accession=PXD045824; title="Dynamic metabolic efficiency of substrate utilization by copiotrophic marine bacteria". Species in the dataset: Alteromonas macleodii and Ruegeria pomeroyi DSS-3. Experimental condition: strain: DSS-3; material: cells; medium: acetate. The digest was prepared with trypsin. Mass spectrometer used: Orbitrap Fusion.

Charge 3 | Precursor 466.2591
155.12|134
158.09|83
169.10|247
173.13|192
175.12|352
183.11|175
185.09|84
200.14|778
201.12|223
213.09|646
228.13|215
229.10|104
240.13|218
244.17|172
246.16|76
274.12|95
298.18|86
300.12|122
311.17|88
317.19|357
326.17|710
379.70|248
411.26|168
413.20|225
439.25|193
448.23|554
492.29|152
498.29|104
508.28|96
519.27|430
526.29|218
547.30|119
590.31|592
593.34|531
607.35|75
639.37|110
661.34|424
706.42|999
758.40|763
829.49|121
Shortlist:
* LSPDLIPAAAMAAR: 99%
Modifications: none
Elemental formula: C61H105N17O18S
Calculated monoisotopic mass: 1395.7544 Da
Mass error: +0.8 ppm
Bonds covered: 12 of 13
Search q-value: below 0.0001
Protein: HemY domain protein (SPO3851, Q5LLS0)
Species: Ruegeria pomeroyi
Order taken from the database: L1-S2
Identified fragments: y1 +R = 175.12; y2 +A = 246.16; y3 +A = 317.19; y4 +M = 448.23; y5 +A = 519.27; y6 +A = 590.31; y7 +A = 661.34; y8 +P = 758.40; y8^2 = 379.70; b2 +LS = 201.12; b3 +P = 298.18; b4 +D = 413.20; b5 +L = 526.29; b6 +I = 639.37; y1-NH3 = 158.09; b2-H2O = 183.11; b5-H2O = 508.28; a2 = 173.13; a5 = 498.29; PA internal = 169.10; SP internal = 185.09; PD internal = 213.09; PAA internal = 240.13; AAM internal = 274.12; SPD internal = 300.12; PAAA internal = 311.17; PDL internal = 326.17; PDLI internal = 439.25; PDLIPA internal = 607.35